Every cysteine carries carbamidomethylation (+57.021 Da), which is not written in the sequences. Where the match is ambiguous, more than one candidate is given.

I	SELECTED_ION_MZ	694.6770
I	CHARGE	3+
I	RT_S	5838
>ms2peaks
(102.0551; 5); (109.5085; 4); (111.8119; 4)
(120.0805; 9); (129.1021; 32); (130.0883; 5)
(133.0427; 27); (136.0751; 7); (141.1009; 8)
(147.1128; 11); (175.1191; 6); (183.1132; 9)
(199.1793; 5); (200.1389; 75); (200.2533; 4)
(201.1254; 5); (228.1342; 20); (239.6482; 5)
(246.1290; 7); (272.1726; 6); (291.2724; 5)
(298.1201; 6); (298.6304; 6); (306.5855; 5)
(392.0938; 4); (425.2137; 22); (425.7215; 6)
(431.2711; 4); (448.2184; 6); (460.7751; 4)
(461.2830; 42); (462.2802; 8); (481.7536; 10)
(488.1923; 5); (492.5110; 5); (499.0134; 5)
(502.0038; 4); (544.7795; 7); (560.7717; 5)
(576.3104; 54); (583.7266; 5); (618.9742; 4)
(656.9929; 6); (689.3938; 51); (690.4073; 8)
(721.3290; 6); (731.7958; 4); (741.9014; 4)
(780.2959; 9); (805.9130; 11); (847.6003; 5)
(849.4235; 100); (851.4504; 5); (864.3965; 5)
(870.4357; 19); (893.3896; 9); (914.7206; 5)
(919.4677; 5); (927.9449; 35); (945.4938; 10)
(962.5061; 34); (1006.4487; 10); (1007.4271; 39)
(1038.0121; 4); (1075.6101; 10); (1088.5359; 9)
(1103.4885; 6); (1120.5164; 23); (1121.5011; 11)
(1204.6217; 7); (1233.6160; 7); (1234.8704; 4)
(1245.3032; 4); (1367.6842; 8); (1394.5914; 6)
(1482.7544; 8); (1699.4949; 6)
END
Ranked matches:
#1 NLN(+0.98)EKDYELLCLDGTRK: 0.99
Modified residues: deamidation on N3
Formula: C88H144N24O32S
Precursor mass error: -0.4 ppm
Share of listed intensity explained: 69%
Bond coverage: 12 of 16
Organism: Homo sapiens
Precursor neutral mass: 2081.009 Da
Order taken from the database: N1-L2, K5-D6, G14-R16
Assignments: 102.0551: immonium E; 129.1021: y_1-18; 130.0883: y_1-17; 133.0427: immonium C(cam); 136.0751: immonium Y; 147.1128: y_1; 200.1389: a_2; 228.1342: b_2; 425.2137: y_7^2; 461.2830: y_4; 481.7536: y_8^2; 560.7717: b_9^2; 576.3104: y_5; 689.3938: y_6; 805.9130: y_13^2; 849.4235: y_7; 870.4357: y_14^2; 927.9449: y_15^2; 945.4938: y_8-17; 962.5061: y_8; 1007.4271: b_8; 1075.6101: y_9; 1103.4885: b_9-17; 1120.5164: b_9; 1204.6217: y_10; 1233.6160: b_10; 1367.6842: y_11

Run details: The sample originates from Homo sapiens. Digestion: trypsin. The technique used to fragment the peptides was HCD.